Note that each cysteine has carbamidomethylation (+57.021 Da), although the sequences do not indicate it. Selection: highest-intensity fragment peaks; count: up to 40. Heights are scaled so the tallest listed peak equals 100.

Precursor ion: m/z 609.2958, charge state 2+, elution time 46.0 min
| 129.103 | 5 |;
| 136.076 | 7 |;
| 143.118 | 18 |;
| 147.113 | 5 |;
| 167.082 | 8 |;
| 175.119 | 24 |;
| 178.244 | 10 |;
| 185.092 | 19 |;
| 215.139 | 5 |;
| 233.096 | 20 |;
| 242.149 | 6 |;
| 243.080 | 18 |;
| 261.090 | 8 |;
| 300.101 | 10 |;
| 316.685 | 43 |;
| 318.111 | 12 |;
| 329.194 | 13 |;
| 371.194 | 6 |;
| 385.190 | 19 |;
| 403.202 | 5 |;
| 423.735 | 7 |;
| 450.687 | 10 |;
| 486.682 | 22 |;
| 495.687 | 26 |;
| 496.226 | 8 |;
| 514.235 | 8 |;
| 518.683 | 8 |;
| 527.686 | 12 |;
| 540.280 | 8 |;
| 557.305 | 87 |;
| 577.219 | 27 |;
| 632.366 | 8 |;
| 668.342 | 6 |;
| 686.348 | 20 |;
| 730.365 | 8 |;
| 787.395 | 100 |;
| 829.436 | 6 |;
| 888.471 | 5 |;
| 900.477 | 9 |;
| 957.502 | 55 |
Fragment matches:
y1: 175.119
y5: 557.305
y6: 686.348
y7: 787.395
y8: 900.477
y9: 957.502
b2: 261.090
b3: 318.111
y5-NH3: 540.280
y6-H2O: 668.342
b2-H2O: 243.080
b3-H2O: 300.101
b5-H2O: 514.235
a2: 233.096
int(IT): 215.139
int(MGIT): 403.202
Putative peptide: EMGITEPGIDR
Chance of being right: 99%
Other contenders: none in contention
Theoretical neutral mass: 1216.5758 Da
Precursor mass error: +1.0 ppm
Explained intensity: 56%
Bond coverage: 6 of 10
Taxon: Moorella thermoacetica
Neutral mass: 1216.577 Da
Order not shown by the fragments: E1-M2, P7-D10
Probable second peptide in the scan: AGLEVDFRPGR, 2+, precursor 608.83. Ions: b3 242.149, y3 329.194, b4 371.194, y5 632.366

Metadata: Sample source (organism): Moorella thermoacetica ATCC 39073. Digestion enzyme: trypsin. Note that the data were acquired on Orbitrap Fusion Lumos with HCD fragmentation.